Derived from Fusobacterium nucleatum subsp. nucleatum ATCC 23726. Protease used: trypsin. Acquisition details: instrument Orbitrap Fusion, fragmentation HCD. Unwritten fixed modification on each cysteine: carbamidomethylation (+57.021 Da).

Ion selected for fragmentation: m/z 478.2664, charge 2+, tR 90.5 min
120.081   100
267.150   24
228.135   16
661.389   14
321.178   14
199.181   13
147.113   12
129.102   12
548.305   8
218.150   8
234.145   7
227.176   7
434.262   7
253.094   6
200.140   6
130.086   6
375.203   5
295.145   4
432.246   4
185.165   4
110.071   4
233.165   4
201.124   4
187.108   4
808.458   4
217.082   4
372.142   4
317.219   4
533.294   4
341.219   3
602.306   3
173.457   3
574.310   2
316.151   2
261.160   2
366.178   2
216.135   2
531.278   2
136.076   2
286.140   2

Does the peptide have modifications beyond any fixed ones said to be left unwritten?
No, none to report.

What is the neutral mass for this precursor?
M = (m/z − 1.00728) × 2 = 954.518 Da.

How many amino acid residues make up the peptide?
Peptide length = 8 residues.

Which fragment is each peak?
- 120.081: immonium F
- 129.102: y1-H2O
- 130.086: y1-NH3
- 147.113: y1
- 200.140: internal-LN-CO
- 201.124: internal-LS
- 216.135: y2-H2O
- 228.135: internal-LN
- 233.165: internal-FL-CO
- 234.145: y2
- 261.160: internal-FL
- 267.150: a2
- 295.145: b2
- 321.178: y3
- 341.219: internal-LNL
- 375.203: internal-FLN
- 434.262: y4
- 531.278: y5-NH3
- 548.305: y5
- 661.389: y6
- 808.458: y7

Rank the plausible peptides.
FFLNLSSK (99%)

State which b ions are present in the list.
b2.

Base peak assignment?
The ion observed at m/z 120.081 is immonium F. It represents the immonium ion of phenylalanine.

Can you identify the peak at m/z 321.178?
The m/z 321.178 peak is y3, meaning the last 3 residues (SSK), charge 1+.